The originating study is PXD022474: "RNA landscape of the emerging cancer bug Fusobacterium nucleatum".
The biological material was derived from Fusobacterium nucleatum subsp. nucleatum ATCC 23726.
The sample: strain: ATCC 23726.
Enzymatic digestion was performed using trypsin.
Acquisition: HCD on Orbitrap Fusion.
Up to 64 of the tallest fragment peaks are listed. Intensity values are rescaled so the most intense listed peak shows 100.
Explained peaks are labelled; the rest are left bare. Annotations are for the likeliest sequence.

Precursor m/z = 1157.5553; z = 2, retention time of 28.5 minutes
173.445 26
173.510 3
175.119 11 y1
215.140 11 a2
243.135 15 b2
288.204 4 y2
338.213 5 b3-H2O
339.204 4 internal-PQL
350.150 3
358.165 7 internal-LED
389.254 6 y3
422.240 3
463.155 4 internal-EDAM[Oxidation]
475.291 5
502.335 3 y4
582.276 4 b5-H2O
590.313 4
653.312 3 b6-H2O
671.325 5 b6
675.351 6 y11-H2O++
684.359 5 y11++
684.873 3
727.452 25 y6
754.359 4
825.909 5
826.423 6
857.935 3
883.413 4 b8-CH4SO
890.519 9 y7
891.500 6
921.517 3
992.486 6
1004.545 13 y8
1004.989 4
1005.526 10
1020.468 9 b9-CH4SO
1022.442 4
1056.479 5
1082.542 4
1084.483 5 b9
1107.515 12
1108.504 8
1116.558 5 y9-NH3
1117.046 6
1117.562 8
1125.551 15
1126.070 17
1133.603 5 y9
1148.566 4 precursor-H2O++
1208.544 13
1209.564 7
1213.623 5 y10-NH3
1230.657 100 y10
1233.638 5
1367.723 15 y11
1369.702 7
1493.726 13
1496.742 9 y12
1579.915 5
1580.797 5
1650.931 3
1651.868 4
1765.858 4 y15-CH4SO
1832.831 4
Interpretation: ELLEDAM[Oxidation]EHPENYPQLTIR
Confidence: 99%
Mods: oxidation on M7
Intensity explained: 56%
Backbone bonds with an ion: 13 of 18
Order not shown by the fragments: E1-L2, L3-A6, P14-Q15